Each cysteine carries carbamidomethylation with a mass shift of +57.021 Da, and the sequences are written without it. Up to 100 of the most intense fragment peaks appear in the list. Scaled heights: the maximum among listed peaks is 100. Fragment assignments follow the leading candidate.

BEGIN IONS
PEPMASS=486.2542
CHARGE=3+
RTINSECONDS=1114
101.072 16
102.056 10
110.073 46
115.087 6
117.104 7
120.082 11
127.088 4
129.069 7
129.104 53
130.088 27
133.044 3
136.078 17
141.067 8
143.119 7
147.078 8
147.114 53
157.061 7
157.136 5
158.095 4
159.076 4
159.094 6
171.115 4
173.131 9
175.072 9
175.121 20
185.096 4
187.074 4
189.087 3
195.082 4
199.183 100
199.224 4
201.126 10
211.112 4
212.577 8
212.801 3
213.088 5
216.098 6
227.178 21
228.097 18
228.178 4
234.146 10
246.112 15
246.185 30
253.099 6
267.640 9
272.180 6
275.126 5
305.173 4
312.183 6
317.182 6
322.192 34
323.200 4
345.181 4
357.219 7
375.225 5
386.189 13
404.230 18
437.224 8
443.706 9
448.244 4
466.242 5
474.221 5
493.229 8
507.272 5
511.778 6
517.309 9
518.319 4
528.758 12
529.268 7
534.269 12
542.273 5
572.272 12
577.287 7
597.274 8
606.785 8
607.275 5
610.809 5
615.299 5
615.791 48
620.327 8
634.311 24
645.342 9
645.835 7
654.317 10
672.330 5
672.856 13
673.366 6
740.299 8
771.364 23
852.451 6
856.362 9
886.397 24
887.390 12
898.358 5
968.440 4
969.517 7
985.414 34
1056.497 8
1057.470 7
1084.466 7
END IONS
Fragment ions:
147.114 y1 +K
246.185 y2 +V
375.225 y3 +E
577.287 y5 +SD
634.311 y6 +G
771.364 y7 +H
386.189 y7(2+)
886.397 y8 +D
443.706 y8(2+)
493.229 y9(2+) +V
1056.497 y10 +A
528.758 y10(2+)
572.272 y11(2+) +S
615.791 y12(2+) +S
672.330 y13(2+) +L
227.178 b2 +LL
129.104 y1-H2O
130.088 y1-NH3
357.219 y3-H2O
968.440 y9-NH3
606.785 y12-H2O(2+)
607.275 y12-NH3(2+)
597.274 b12-H2O(2+)
199.183 a2
143.119 AV-CO internal
147.078 SS-CO internal
157.061 SS-H2O internal
171.115 AV internal
173.131 LS-CO internal
175.072 SS internal
201.126 LS internal
246.112 SSA internal
345.181 SSAV internal
102.056 immonium E
110.073 immonium H
ID: LLSSAVDHGSDEVK - 99%
Mods: none | Theoretical neutral mass: 1455.7205 Da | Error: +13.9 ppm | Share of listed intensity explained: 55% | Bonds covered: 12 of 13 | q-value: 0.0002 | Source protein: T-complex protein 1 subunit beta (CCT2, P78371) | Location: 141-154 | Observed mass: 1455.741 Da | Residues the ladder does not order: S10-D11

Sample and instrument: The sample analysed here came from Homo sapiens. Experimental condition: strain: HK-2; material: cells. The enzyme used for digestion was trypsin. Peptides were fragmented with HCD and the spectra were recorded on Q Exactive.